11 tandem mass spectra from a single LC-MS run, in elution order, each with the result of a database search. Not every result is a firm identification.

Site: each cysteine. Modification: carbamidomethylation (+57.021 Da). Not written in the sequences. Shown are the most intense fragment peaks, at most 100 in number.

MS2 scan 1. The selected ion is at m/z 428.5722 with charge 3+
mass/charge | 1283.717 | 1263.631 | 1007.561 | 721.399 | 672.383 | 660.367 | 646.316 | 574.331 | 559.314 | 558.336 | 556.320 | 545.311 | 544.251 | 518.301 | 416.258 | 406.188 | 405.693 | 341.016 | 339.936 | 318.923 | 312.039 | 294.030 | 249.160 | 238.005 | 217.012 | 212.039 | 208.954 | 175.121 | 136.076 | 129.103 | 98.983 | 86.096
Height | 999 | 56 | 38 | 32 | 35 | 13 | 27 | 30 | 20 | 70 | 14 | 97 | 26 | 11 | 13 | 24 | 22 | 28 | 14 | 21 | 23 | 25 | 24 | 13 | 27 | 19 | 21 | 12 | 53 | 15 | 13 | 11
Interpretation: YLGTKYPGTKR, high, 90%
Modifications: none
Intensity explained: 72%
Order taken from the database: Y1-L2, G3-K5, P7-K10
Interpreted peaks:
- 86.096: imm(L/I)
- 136.076: imm(Y)
- 175.121: y1
- 249.160: a2
- 545.311: b5-18
- 558.336: y5
- 721.399: y6
- 1007.561: y9
- 1283.717: p

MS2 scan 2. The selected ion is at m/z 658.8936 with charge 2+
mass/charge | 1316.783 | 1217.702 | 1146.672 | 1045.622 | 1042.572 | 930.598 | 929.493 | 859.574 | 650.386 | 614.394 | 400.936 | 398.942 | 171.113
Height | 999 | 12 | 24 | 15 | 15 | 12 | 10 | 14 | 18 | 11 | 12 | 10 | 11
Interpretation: VATDATKLEIKK, high, 90%
Modifications: none
Intensity explained: 97%
Protein's organism: Pseudomonas fluorescens
Order taken from the database: T6-E9
Interpreted peaks:
- 171.113: b2
- 650.386: p-17^2+
- 859.574: y7
- 929.493: b9
- 930.598: y8
- 1042.572: b10
- 1045.622: y9
- 1146.672: y10
- 1217.702: y11
- 1316.783: p

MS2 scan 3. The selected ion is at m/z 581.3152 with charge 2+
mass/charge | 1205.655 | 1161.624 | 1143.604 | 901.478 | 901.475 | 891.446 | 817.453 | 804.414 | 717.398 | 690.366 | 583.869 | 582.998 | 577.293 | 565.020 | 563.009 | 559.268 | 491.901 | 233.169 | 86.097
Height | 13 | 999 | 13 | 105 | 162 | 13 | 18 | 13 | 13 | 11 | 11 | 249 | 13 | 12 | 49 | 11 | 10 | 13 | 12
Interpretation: FLPNLQHHR, high, 90%
Modifications: none
Intensity explained: 70%
Protein's organism: Pseudomonas fluorescens
Order taken from the database: F1-L2, Q6-R9
Interpreted peaks:
- 86.097: imm(L/I)
- 233.169: a2
- 577.293: y4
- 690.366: y5
- 804.414: y6
- 901.475: y7
- 1161.624: p

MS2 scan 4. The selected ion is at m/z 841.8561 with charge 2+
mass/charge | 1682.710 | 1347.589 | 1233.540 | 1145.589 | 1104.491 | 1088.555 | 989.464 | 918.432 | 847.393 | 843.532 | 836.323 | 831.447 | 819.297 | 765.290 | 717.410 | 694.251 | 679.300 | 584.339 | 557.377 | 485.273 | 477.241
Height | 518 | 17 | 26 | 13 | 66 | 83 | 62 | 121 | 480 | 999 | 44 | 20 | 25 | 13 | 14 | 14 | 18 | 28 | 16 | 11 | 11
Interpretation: MGFNEDAAPASDSNTR, high, 95%
Modifications: none
Intensity explained: 54%
Protein's organism: Pseudomonas fluorescens
Order taken from the database: M1-F3, P9-A10, S11-D12, S13-R16
Interpreted peaks:
- 477.241: y4
- 679.300: y6
- 694.251: b6
- 765.290: b7
- 819.297: b8-17
- 836.323: b8
- 847.393: y8
- 918.432: y9
- 989.464: y10
- 1104.491: y11
- 1233.540: y12
- 1347.589: y13
- 1682.710: p

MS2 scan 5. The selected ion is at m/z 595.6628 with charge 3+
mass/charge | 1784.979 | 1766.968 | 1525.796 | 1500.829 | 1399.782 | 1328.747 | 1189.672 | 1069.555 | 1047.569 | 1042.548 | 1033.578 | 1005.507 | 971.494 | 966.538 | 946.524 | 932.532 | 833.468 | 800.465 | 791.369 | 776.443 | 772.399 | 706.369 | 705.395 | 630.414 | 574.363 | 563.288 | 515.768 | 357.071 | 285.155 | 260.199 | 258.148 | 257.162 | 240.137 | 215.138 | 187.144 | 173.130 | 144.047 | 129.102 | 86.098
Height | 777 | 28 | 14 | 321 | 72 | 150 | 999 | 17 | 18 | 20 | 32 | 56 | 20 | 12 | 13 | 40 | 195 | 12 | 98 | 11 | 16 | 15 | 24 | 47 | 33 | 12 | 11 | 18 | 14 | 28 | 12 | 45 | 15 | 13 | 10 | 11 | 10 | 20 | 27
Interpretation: GGGLTAPALTEKDKADIK, high, 90%
Modifications: none
Intensity explained: 48%
Order taken from the database: G1-L4, P7-L9, E11-D13, K14-D16, I17-K18
Interpreted peaks:
- 86.098: imm(L/I)
- 129.102: y1-18
- 240.137: APA internal
- 257.162: a4
- 260.199: y2
- 285.155: b4
- 515.768: y9-17^2+
- 574.363: y5
- 800.465: y7-17
- 946.524: y8
- 1047.569: y9
- 1328.747: y12
- 1399.782: y13
- 1500.829: y14
- 1525.796: b16
- 1784.979: p
Likely co-fragmented peptide: GVTVGAMTGLRK, 2+, precursor 595.34. Ions: b3 258.148, y7 776.443, y8 833.468, y9 932.532

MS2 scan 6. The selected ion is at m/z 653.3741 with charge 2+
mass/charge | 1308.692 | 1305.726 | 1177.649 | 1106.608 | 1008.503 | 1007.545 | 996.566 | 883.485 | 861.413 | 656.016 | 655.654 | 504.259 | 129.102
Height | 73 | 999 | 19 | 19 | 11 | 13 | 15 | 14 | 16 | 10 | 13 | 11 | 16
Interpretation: KAVDDAIVALYK, high, 90%
Modifications: none
Intensity explained: 8%
Order taken from the database: D4-A9, Y11-K12
Interpreted peaks:
- 129.102: y1-18
- 883.485: b9
- 996.566: b10
- 1007.545: y9
- 1106.608: y10
- 1177.649: y11

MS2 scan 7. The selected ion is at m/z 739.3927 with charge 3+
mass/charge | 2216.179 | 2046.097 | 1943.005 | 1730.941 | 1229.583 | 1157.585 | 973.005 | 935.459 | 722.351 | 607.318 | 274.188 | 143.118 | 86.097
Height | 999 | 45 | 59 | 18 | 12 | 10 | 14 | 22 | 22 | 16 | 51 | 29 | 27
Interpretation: GISDIIKRPGMINVDFADVR, high, 90%
Modifications: none
Intensity explained: 97%
Order taken from the database: G1-I2, S3-I5, I6-I12, N13-V14, F16-D18, V19-R20
Interpreted peaks:
- 86.097: imm(L/I)
- 143.118: a2
- 274.188: y2
- 607.318: y5
- 722.351: y6
- 935.459: y8
- 1730.941: y15
- 1943.005: b18
- 2046.097: y18
- 2216.179: p

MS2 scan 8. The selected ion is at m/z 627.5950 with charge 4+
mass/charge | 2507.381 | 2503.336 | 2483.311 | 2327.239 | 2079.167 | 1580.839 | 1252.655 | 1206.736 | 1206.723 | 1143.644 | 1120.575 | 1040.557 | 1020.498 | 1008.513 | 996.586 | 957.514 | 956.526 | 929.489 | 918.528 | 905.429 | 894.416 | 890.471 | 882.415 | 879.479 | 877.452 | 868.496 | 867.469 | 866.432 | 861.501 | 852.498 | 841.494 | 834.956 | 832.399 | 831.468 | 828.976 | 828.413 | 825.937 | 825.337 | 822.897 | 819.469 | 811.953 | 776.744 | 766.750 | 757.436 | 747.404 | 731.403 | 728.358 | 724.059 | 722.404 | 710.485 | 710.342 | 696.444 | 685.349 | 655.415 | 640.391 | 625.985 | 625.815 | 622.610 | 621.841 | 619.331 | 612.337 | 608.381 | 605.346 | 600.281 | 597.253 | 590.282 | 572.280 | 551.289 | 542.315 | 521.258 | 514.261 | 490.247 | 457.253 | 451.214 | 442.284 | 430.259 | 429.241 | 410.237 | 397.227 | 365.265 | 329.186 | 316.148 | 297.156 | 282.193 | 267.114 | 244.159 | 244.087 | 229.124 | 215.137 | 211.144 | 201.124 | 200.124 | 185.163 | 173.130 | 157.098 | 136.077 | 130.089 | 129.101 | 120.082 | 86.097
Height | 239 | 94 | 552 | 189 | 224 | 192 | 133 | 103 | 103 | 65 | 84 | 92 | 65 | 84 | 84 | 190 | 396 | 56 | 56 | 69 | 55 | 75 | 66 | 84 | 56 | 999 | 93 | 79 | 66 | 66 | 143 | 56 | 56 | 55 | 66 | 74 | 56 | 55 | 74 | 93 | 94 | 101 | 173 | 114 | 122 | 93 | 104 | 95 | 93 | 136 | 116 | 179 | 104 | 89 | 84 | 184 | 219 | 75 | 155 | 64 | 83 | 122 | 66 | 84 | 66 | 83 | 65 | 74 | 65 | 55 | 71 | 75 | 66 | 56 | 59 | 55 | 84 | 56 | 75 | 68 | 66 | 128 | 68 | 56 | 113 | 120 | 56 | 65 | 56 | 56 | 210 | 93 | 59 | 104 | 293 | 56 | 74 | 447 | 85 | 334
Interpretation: SLDIPM(ox)VILGTAHPVKFPEAVEK, moderate, 65%; else SLDLPM(ox)VILGTAHPVKFPEAVEK, very low, 25%
Interpreted peaks (top candidate):
- 86.097: imm(L/I)
- 120.082: imm(F)
- 130.089: y1-17
- 173.130: a2
- 201.124: b2
- 316.148: b3
- 429.241: b4
- 457.253: IPM(ox)V internal
- 722.404: b14-18^2+
- 731.403: b14^2+
- 811.953: y15^2+
- 867.469: b8-18
- 868.496: y16^2+
- 918.528: b17^2+
- 1143.644: y10
- 2079.167: y19
- 2507.381: p

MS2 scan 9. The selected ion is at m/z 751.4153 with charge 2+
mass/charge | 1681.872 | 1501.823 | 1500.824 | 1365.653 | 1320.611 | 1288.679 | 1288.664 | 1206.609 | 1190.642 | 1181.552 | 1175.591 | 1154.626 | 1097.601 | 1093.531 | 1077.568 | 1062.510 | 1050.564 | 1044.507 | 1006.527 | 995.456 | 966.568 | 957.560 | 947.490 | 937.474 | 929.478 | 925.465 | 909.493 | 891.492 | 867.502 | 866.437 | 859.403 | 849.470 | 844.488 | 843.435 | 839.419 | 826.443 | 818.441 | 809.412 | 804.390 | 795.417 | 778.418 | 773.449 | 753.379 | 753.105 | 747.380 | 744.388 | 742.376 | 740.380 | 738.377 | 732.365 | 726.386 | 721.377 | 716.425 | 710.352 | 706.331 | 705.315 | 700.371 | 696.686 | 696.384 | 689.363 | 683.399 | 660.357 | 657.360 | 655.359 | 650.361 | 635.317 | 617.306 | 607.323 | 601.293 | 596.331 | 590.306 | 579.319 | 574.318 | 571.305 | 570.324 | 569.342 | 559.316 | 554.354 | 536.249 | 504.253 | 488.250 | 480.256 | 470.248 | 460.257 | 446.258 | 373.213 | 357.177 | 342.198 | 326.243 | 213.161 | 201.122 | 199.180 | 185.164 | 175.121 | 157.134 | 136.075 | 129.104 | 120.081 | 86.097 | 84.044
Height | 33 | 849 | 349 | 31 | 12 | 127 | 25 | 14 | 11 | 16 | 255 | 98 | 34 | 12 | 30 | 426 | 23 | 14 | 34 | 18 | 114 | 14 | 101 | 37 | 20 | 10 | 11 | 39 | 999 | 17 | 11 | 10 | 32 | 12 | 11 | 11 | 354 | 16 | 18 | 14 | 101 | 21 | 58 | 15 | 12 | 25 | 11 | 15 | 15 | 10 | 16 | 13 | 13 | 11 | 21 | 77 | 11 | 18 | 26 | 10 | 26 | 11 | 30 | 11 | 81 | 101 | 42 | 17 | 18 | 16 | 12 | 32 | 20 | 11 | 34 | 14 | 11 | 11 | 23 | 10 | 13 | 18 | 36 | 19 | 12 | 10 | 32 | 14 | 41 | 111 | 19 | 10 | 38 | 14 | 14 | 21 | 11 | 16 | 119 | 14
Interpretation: VLLLDEPFGALDAK isolated at M+1, high, 90%
Modifications: none
Intensity explained: 50%
Order taken from the database: V1-L2, P7-F8, G9-A10, L11-K14
Interpreted peaks:
- 84.044: imm(E-18)
- 86.097: imm(L/I)
- 120.081: imm(F)
- 129.104: y1-18
- 185.164: a2
- 201.122: y2-17
- 213.161: b2
- 326.243: b3
- 357.177: GALD internal
- 446.258: y4
- 554.354: b5
- 574.318: y6
- 683.399: b6
- 818.441: y8
- 929.478: y9-18
- 947.490: y9
- 1044.507: y10-18
- 1062.510: y10
- 1175.591: y11
- 1288.679: y12
- 1500.824: p
- 1501.823: p 13C
Likely co-fragmented peptide: FSLGMVPLSGLQPR, 2+, precursor 751.41. Ions: b5 536.249, b6 635.317, y8 867.502, y9 966.568

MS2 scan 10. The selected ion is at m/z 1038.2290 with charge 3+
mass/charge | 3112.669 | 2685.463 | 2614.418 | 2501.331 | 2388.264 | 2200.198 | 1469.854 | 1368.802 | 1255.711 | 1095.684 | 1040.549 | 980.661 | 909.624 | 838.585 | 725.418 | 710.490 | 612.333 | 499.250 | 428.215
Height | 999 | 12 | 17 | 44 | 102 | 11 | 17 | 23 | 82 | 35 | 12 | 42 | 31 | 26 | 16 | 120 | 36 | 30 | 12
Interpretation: AGDIAALIGMKDVTTGETLCDAAKPIILVR, high, 90%
Modifications: only the fixed ones
Intensity explained: 99%
Protein's organism: Pseudomonas fluorescens
Order taken from the database: A1-A5, G9-M10, K11-E17, P25-R30
Interpreted peaks:
- 428.215: b5
- 499.250: b6
- 612.333: b7
- 710.490: y6
- 725.418: b8
- 838.585: y7
- 909.624: y8
- 980.661: y9
- 1095.684: y10
- 1255.711: y11
- 1368.802: y12
- 1469.854: y13
- 2200.198: y20
- 2388.264: y22
- 2501.331: y23
- 2614.418: y24
- 2685.463: y25
- 3112.669: p

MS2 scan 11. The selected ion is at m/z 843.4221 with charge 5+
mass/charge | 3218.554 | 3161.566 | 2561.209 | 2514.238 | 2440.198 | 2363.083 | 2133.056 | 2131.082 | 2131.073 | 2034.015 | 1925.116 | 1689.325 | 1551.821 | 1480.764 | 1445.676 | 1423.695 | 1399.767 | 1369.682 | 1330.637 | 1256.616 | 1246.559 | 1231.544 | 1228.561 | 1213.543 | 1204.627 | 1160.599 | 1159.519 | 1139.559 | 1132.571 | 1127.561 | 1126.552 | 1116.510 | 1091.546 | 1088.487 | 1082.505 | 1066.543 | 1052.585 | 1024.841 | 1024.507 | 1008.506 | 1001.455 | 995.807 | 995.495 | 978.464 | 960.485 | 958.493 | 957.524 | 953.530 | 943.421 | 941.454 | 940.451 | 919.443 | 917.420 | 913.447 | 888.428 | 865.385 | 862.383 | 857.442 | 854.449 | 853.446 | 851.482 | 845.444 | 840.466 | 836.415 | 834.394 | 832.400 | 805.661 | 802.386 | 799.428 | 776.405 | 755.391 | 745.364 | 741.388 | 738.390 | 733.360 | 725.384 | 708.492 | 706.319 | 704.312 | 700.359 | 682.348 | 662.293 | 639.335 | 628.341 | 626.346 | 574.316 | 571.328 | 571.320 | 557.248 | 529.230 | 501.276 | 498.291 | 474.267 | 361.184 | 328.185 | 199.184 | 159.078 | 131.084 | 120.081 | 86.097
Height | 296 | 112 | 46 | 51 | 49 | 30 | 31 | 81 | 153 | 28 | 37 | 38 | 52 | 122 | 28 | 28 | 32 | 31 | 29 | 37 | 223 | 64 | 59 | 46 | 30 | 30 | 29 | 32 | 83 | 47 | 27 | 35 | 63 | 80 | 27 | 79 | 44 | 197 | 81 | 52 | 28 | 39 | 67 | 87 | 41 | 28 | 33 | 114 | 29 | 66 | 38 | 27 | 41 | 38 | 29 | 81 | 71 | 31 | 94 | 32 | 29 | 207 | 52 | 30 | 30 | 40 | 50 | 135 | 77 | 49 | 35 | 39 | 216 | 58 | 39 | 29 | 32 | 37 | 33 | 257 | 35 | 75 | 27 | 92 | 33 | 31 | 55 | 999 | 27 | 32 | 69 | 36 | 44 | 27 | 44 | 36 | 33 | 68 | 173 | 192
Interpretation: LVDVAQDLVVTEIDCGTEHGLLMTPHIEGGDVVEPLGER, high, 90%
Modifications: only the fixed ones
Intensity explained: 33%
Protein's organism: Pseudomonas fluorescens
Order taken from the database: L1-D3, V4-A5, T11-H26, G29-V32, G37-R39
Interpreted peaks:
- 86.097: imm(L/I)
- 328.185: b3
- 361.184: y3
- 474.267: y4
- 498.291: b5
- 571.320: y5
- 626.346: b6
- 682.348: y6-18
- 700.359: y6
- 741.388: b7
- 745.364: y14-17^2+
- 799.428: y7
- 854.449: b8
- 953.530: b9
- 1052.585: b10
- 1127.561: y11
- 1256.616: y12
- 1369.682: y13

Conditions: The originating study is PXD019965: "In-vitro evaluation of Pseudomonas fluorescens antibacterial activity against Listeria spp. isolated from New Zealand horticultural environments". Material from Pseudomonas fluorescens was analysed. Sample conditions: material: cells; medium: BHI broth; time: 24 h growth; extract: whole-cell lysate, tryptic digest. Proteins were proteolysed with trypsin. The peptides were measured on TripleTOF 6600.